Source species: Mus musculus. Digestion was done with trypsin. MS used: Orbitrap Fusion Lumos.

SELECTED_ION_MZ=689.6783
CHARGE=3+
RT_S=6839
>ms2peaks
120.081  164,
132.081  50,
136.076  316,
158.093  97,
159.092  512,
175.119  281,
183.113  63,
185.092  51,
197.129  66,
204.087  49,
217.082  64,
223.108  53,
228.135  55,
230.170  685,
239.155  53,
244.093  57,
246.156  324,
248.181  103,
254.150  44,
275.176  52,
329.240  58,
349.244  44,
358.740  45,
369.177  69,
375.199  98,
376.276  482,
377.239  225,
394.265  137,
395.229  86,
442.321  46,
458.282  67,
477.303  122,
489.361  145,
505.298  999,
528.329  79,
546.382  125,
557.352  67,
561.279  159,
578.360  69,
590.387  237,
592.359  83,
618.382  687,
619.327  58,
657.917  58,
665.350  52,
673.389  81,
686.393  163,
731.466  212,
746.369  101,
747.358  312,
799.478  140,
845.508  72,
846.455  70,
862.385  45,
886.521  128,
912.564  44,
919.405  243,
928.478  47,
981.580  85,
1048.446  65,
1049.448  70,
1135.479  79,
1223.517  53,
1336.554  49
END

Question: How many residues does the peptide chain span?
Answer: The peptide has 15 residues.

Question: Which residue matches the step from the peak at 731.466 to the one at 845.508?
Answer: Gap of 114.042 observed, consistent with residue mass 114.043 for asparagine (N).

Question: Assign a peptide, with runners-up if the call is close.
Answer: [TMT6plex]-FQILNSSEGDWWEAR, firm

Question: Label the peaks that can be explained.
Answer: F immonium = 120.081, y1-17 = 158.093, W immonium = 159.092, y1 = 175.119, SE internal = 217.082, LN internal = 228.135, cleaved tag = 230.170, y2 = 246.156, a1 = 349.244, y3 = 375.199, b1 = 377.239, a2 = 477.303, b2 = 505.298, y4 = 561.279, a3 = 590.387, b3 = 618.382, b4 = 731.466, y5 = 747.358, b5 = 845.508, y6 = 862.385, y7 = 919.405, y8 = 1048.446, y8 M+1 = 1049.448, y9 = 1135.479, y11 = 1336.554
Likely also present: [TMT6plex]-VEVELLSYETQGLK[TMT6plex], 3+, precursor 689.40. Ions: y1 = 376.276, b2 = 458.282, y2 = 489.361, y3 = 546.382, b3 = 557.352, b4 = 686.393, b5 = 799.478, b6 = 912.564